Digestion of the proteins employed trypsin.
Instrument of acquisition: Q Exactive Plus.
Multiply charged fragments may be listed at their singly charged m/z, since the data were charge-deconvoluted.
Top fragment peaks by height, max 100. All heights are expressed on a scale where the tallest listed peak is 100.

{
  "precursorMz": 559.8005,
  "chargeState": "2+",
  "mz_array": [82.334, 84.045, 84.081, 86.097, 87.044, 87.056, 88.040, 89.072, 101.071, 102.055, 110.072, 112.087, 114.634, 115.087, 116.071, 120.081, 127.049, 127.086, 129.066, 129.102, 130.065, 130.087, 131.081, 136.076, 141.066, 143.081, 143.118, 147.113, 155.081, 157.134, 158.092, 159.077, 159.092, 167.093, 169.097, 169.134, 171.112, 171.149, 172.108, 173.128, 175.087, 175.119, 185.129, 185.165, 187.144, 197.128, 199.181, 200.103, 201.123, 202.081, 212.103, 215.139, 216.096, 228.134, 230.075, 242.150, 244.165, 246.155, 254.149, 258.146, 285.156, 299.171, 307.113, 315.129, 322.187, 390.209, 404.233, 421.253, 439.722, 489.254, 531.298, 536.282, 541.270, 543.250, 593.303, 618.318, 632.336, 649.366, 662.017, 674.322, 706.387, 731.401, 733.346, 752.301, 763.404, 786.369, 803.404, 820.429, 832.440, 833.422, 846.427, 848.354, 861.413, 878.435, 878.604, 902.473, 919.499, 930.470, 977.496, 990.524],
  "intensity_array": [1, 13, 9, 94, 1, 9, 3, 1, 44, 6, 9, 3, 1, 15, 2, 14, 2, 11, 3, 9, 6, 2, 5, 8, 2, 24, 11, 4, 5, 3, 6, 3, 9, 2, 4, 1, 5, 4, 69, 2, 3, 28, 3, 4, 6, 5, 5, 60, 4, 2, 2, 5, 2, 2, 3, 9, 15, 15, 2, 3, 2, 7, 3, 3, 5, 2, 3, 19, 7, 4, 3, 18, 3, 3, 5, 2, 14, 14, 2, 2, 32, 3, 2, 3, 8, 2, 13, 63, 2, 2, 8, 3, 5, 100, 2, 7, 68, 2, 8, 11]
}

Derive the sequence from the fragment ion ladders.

Precursor neutral mass is 1117.586 Da (m/z 559.8005, charge state 2+).

y-ion ladder, read starting at the C-terminus, from H2O plus a proton (19.018):
y1 175.119: +156.101 = R
y2 322.187: +147.068 = F
y3 421.253: +99.066 = V
y4 536.282: +115.029 = D
y5 649.366: +113.084 = L/I
y6 706.387: +57.021 = G
y7 820.429: +114.042 = N
y8 919.499: +99.070 = V
From the final y ion to the full peptide (MH+): 199.09 = possibly A + Q

b ions: N-terminus first, starting mass one proton (1.007):
b1 129.066: +128.059 = A with the terminal +57.02
b2 200.103: +71.037 = A
b3 299.171: +99.068 = V

The peptide [Carbamidomethyl]-AAVNGIDVFR is the match, with a theoretical mass of 1117.588 Da. Telling L from I takes more than these masses.

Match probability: 0.85
Fragment matches:
immonium L/I 86.097
immonium N 87.056
immonium D 88.040
a1 101.071
immonium R-NH3 112.087
immonium F 120.081
b1 129.066
internal AV-CO 143.118
y1-NH3 158.092
internal AV 171.112
a2 172.108
y1 175.119
b2 200.103
internal AVN 285.156
b3 299.171
y2 322.187
y3-NH3 404.233
y3 421.253
y4 536.282
y5-NH3 632.336
y5 649.366
y6 706.387
y7-NH3 803.404
y7 820.429
y8-NH3 902.473
y8 919.499